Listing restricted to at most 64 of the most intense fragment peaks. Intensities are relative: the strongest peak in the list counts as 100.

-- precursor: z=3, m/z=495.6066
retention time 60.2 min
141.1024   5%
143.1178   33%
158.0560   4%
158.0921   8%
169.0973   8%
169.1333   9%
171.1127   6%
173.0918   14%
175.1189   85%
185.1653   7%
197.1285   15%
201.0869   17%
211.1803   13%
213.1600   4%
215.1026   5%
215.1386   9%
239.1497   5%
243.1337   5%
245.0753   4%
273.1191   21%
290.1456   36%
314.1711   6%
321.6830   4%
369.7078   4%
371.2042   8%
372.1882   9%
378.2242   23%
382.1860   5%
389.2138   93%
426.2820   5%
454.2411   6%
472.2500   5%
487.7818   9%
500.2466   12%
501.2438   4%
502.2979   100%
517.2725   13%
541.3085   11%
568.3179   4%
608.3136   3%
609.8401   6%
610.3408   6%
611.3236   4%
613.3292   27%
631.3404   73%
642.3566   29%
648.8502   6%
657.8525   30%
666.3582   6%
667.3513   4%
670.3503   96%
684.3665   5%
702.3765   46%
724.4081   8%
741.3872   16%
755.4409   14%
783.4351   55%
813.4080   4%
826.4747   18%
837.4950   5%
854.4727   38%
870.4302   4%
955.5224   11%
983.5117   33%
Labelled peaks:
- y1, 175.1189
- y2, 290.1456
- y3, 389.2138
- y4, 502.2979
- y5, 631.3404
- y6, 702.3765
- y10++, 608.3136
- y11++, 657.8525
- b2, 171.1127
- b4, 426.2820
- b5, 541.3085
- b6, 670.3503
- b7, 783.4351
- b8, 854.4727
- b9, 983.5117
- y1-NH3, 158.0921
- y2-NH3, 273.1191
- y3-H2O, 371.2042
- y3-NH3, 372.1882
- y5-H2O, 613.3292
- y6-H2O, 684.3665
- y11-H2O++, 648.8502
- a2, 143.1178
- a6, 642.3566
- a7, 755.4409
- a8, 826.4747
- a9, 955.5224
- AE-CO internal, 173.0918
- IV-CO internal, 185.1653
- AE internal, 201.0869
- IV internal, 213.1600
- VD internal, 215.1026
- EL-CO internal, 215.1386
- EL internal, 243.1337
- DE internal, 245.0753
- ELA internal, 314.1711
- VRDE internal, 500.2466
- VRDE internal isotope, 501.2438
Proposed sequence: GIVRDELAEIVDR (almost certain, 99%)
Monoisotopic mass: 1483.7995 Da | Precursor mass error: -1.0 ppm | Share of listed intensity explained: 83% | Bonds covered: 11 of 12 | From protein: DNA gyrase subunit A (gyrA, P9WG47) | Precursor neutral mass: 1483.798 Da

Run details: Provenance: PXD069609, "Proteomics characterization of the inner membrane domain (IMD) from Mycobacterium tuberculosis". The analysed material came from Mycobacterium tuberculosis TBR27. Proteolytic enzyme: trypsin. Mass spectrometer: Q Exactive.